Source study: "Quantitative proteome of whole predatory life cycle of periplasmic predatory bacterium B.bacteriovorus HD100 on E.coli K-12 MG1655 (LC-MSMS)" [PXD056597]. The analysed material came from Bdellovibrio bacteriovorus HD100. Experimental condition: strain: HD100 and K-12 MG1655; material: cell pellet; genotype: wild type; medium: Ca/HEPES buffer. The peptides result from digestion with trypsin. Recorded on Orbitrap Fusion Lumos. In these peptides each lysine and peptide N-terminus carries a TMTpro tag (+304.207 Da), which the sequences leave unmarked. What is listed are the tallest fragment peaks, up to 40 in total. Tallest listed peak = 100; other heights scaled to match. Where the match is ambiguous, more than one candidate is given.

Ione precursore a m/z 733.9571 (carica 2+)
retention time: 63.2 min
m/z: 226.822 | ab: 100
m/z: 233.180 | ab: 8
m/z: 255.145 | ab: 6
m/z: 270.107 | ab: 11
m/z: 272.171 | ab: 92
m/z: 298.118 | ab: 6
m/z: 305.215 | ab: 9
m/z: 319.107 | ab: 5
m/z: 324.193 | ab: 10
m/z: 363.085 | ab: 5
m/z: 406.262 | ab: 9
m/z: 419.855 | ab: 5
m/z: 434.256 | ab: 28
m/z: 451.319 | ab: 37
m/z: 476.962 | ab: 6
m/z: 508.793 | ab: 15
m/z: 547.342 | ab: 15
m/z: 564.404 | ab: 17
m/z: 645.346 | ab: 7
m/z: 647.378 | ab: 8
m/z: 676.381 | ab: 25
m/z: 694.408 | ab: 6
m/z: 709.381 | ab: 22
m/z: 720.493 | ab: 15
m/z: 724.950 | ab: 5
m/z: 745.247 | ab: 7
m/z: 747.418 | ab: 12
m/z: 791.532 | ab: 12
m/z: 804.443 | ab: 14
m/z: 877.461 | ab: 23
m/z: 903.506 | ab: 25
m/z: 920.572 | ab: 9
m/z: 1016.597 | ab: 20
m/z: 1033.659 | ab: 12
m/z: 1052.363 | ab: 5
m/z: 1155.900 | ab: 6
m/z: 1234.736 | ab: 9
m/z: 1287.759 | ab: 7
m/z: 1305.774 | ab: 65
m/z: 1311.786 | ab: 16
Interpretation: EIEAGVLK (99%)
Modifications: only the fixed ones
Chemical formula: C54[13C]14H117N11[15N]4O19
Monoisotopic mass: 1465.9001 Da
Precursor error: -0.3 ppm
Backbone bonds with an ion: 7 of 7
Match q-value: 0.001
Protein match: Peptidase C45 hydrolase domain-containing protein (Bd1988, Q6MLL9)
Location: 65-72
Observed mass: 1465.900 Da
Interpreted peaks:
m/z 305.215: cleaved tag
m/z 406.262: a1
m/z 434.256: b1
m/z 451.319: y1
m/z 547.342: b2
m/z 564.404: y2
m/z 676.381: b3
m/z 720.493: y4
m/z 724.950: p-H2O++
m/z 747.418: b4
m/z 791.532: y5
m/z 804.443: b5
m/z 903.506: b6
m/z 920.572: y6
m/z 1016.597: b7
m/z 1033.659: y7